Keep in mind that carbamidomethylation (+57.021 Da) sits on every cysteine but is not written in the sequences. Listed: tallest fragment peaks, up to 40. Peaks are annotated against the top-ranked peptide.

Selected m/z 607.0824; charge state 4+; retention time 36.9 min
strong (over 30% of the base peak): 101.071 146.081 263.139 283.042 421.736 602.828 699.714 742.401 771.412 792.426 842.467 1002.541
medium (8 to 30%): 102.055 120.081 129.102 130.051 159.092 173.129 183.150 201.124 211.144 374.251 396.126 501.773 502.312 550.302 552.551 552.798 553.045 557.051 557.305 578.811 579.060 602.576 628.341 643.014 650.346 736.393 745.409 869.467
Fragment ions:
  374.251 y3+
  502.312 y4+
  745.409 y6+
  842.467 y7+
  421.736 y7++
  650.346 y12++
  643.014 y17+++
  699.714 y19+++
  742.401 y20+++
  557.051 y20++++
  771.412 y21+++
  578.811 y21++++
  201.124 b2+
  792.426 b15++
  173.129 a2+
  602.576 prec-H2O++++
  602.828 prec-NH3++++
  101.071 imm(Q)
  102.055 imm(E)
  159.092 imm(W)
  557.305 y20++++ isotope
  579.060 y21++++ isotope
Likeliest peptide: LSQGLVDREKGLSAEPGWQAKR
How sure: 0.90
Elemental formula: C105H173N33O33; Precursor error: +5.4 ppm; From protein: Chromogranin-A (CHGA, P10645); Position in protein: 206-227; Neutral mass: 2424.300 Da; Order not fixed by the main ion series: G4-L5, V6-K10, G11-E15, G17-W18, A20-R22

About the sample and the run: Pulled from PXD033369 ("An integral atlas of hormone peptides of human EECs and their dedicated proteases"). The biological material was derived from Homo sapiens. Human ileum-derived organoids with doxycycline-inducible NEUROG3 were differentiated into enteroendocrine cells to study prohormone processing. CRISPR-Cas9 knockouts of hormone-processing proteases (PCSK1, PCSK2, PCSK1/PCSK2, CPE, CPB1 and others) were compared with parental and wild-type sibling clones by peptidomics of intracellular lysates and stimulated secretomes, in technical triplicates. Protease treatment was omitted before the peptides were measured. The measurements were made on Orbitrap Exploris 480.